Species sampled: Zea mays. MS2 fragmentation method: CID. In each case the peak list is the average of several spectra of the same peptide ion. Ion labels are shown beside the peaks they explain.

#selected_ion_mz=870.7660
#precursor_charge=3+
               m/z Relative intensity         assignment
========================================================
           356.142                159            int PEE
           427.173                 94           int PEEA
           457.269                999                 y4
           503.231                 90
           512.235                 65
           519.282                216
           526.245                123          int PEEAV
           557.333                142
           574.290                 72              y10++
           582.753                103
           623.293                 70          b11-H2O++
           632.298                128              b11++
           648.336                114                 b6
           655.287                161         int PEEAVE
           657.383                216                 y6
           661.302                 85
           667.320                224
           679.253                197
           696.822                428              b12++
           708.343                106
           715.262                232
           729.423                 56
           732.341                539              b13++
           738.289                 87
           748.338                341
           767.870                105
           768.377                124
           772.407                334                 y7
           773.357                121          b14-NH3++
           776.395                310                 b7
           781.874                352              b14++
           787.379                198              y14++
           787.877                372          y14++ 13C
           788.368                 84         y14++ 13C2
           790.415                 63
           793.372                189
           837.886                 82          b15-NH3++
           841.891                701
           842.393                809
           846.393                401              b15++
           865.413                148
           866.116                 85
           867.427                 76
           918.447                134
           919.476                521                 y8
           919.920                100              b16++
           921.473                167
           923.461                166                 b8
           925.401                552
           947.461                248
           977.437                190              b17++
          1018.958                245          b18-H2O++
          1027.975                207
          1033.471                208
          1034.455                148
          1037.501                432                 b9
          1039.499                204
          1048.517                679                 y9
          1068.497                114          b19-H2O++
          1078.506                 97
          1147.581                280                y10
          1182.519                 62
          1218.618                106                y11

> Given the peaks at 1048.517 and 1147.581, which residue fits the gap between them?
The step is 99.064; valine (V) has residue mass 99.068 and matches it.

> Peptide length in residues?
Length: 23 residues.

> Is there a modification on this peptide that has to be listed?
Negative.

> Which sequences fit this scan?
VHPSINQFNPEEAVEFDTVPNVK (99%)